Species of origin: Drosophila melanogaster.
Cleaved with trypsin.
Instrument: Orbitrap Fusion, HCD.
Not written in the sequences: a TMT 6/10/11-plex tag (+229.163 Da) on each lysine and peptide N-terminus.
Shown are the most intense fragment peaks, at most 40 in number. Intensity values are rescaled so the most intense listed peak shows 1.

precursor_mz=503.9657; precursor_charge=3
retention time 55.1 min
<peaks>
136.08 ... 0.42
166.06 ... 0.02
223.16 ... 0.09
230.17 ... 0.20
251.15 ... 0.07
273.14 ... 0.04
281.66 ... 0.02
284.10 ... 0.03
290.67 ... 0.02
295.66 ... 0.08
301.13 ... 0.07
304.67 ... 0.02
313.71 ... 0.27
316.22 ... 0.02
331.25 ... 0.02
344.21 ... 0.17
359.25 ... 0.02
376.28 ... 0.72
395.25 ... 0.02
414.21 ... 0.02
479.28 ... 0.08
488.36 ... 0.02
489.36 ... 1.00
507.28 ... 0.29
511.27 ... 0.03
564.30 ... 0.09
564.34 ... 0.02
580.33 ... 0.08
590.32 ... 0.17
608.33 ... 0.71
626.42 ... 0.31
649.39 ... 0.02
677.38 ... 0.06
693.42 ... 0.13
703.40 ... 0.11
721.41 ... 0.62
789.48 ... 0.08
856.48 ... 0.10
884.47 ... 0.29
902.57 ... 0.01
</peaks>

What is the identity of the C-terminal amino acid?
K (lysine).

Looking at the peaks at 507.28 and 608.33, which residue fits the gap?
With a residue mass of 101.05, threonine (T) matches the gap of 101.05.

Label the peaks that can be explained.
y2 489.36
y1 376.28
b3 608.33
b4 721.41
imm. Y 136.08
y3 626.42
b2 507.28
b5 884.47
y3 2+ 313.71
tag ion 230.17
b1 344.21
b3-H2O 590.32
a4 693.42
b4-H2O 703.40
a5 856.48
int. HL-CO 223.16
a2 479.28
y4 789.48
a3 580.33
int. YH 301.13
int. HL 251.15
int. YH-CO 273.14
b6 2+ 511.27
int. LYH 414.21
y4 2+ 395.25
a1 316.22
y1-NH3 359.25
y5 902.57

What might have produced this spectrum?
NYTLYHLK
Certainty: high

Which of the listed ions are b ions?
b1, b2, b3, b4, b5 and b6.

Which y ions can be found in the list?
y1, y2, y3, y4 and y5.